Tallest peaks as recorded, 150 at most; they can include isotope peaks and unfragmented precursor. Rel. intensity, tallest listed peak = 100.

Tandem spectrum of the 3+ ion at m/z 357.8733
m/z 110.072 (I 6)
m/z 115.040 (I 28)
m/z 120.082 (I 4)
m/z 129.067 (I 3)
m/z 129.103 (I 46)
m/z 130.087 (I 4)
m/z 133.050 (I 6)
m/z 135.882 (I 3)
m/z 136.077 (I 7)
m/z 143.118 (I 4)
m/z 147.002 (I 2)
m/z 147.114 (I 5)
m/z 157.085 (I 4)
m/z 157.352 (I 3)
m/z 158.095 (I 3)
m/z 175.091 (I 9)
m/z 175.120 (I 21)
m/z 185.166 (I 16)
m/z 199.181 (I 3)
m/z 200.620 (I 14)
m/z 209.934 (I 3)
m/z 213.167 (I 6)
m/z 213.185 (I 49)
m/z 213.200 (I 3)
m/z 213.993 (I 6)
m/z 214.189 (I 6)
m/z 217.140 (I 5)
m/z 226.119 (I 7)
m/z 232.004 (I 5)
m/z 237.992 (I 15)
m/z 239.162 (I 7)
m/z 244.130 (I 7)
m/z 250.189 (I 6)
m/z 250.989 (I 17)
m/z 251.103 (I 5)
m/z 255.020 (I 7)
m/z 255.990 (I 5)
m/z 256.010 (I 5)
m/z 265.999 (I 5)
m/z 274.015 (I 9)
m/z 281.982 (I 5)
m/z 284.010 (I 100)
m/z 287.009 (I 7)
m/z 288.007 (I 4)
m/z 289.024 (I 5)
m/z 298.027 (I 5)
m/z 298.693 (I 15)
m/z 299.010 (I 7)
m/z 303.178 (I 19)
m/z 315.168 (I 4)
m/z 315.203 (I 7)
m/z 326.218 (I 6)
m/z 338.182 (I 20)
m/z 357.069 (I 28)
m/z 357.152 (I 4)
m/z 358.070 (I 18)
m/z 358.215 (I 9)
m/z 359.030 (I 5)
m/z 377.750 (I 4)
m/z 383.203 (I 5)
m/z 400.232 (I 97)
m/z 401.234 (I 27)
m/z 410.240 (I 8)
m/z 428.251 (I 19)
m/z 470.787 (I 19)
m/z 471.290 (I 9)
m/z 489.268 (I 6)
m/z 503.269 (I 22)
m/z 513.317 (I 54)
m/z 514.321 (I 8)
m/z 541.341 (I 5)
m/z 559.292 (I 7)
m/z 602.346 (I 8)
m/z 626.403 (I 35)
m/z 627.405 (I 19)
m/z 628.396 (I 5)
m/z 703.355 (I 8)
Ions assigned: 175.12 -> y1 +R; 303.18 -> y2 +Q; 400.23 -> y3 +P; 200.62 -> y3 2+; 513.32 -> y4 +L; 626.40 -> y5 +I; 377.75 -> y6 2+ +K; 470.79 -> y8 2+ +AD; 559.29 -> b5; 158.10 -> y1-NH3; 383.20 -> y3-NH3; 175.09 -> a2; 315.17 -> int(ADK); 428.25 -> int(ADKI); 401.23 -> y3 isotope; 471.29 -> y8 2+ isotope; 514.32 -> y4 isotope; 627.41 -> y5 isotope
Putative peptide: MADKILPQR (very high, 99%)
Monoisotopic mass: 1070.5906 Da
Precursor error: +6.9 ppm
Share of listed intensity explained: 37%
Precursor neutral mass: 1070.598 Da

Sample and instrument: The sample material stems from Homo sapiens. Digestion protease: trypsin. Fragmented by HCD.